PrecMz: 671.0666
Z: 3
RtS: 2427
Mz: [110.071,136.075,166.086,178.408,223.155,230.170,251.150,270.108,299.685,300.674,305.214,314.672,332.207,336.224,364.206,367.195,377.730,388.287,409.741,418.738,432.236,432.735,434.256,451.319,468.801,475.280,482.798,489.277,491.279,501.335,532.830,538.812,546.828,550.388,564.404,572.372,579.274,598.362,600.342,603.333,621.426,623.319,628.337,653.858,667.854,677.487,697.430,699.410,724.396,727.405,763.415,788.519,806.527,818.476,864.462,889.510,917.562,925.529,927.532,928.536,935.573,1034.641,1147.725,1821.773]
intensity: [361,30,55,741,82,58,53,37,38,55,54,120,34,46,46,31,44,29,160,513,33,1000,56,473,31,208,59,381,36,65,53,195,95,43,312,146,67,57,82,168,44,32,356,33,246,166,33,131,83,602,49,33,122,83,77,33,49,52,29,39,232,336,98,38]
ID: (+304.21)-EGHVHIVEELLK(+304.21)
Confidence in the match: near certain, 99%
Close rivals: none close
Modified residues: a TMTpro tag on the N-terminus and a TMTpro tag on K12; Calculated mass: 2010.1759 Da; Explained intensity: 65%; Backbone bonds with an ion: 11 of 11; From protein: Kinase D-interacting substrate of 220 kDa (KIDINS220, Q9ULH0); Measured neutral mass: 2010.178 Da; Residues the ladder does not order: none
Labelled peaks: 110.071 H immonium | 223.155 internal HI-CO | 251.150 internal HI | 305.214 whole tag | 314.672 b3²⁺ | 364.206 b4²⁺ | 432.735 b5²⁺ | 434.256 b1 | 451.319 y1 | 489.277 b6²⁺ | 491.279 b2 | 538.812 b7²⁺ | 564.404 y2 | 600.342 a3 | 603.333 b8²⁺ | 628.337 b3 | 667.854 b9²⁺ | 677.487 y3 | 699.410 a4 | 724.396 b10²⁺ | 727.405 b4 | 788.519 y4-H2O | 806.527 y4 | 864.462 b5 | 917.562 y5-H2O | 935.573 y5 | 1034.641 y6 | 1147.725 y7

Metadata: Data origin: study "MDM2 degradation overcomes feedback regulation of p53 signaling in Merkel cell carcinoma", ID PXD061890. The analysed material came from Homo sapiens. Digested with trypsin. Which instrument and fragmentation? Orbitrap Fusion Lumos and HCD.